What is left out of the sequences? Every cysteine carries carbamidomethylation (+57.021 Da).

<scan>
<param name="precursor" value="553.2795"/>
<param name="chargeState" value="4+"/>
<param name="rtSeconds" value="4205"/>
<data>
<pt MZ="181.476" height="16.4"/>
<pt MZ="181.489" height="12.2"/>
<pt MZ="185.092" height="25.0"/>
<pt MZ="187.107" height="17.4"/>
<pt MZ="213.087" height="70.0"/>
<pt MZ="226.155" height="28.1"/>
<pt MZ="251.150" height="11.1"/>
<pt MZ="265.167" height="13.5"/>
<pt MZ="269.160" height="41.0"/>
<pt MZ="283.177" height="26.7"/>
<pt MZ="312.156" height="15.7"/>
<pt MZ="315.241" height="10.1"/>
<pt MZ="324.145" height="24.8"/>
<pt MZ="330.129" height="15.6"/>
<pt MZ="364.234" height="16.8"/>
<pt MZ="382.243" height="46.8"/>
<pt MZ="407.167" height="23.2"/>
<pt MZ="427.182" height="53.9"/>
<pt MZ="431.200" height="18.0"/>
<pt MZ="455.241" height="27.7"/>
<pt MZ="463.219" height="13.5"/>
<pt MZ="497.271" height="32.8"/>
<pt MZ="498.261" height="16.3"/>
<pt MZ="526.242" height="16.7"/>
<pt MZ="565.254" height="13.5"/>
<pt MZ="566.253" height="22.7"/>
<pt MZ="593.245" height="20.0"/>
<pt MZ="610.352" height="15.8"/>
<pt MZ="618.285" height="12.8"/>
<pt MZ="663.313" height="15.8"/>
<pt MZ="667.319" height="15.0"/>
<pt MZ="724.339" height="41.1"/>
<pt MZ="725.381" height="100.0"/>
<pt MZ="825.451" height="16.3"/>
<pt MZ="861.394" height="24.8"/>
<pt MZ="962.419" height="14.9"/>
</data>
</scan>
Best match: GPKVDIDVPDVDVHGPDWHL (99%)
Theoretical neutral mass: 2209.0804 Da
Matched intensity: 76%
Bond coverage: 10 of 19
Source protein: AHNAK nucleoprotein (Ahnak, E9Q616)
Measured neutral mass: 2209.089 Da
Specificity: one end was not made by the enzyme
Order not shown by the fragments: G1-K3, V8-V13, P16-D17, H19-L20
Fragment ions:
b7 725.38
int PD 213.09
int DVPD 427.18
b4 382.24
y6 724.34
y2 269.16
b5 497.27
int PK 226.16
y3 455.24
b3 283.18
int PD-CO 185.09
y7 861.39
int WH 324.15
int HGPD 407.17
y7++ 431.20
b4-H2O 364.23
b6 610.35
int DVP 312.16
int DVD 330.13
y5 667.32
b3-H2O 265.17
y2-H2O 251.15

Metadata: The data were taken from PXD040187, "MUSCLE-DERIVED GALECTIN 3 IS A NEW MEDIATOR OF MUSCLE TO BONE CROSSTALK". Derived from Mus musculus. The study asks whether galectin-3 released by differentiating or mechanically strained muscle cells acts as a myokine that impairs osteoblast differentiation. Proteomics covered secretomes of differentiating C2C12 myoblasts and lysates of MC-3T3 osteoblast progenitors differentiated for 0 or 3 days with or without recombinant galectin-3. Protease used: trypsin. Data were collected on Q Exactive.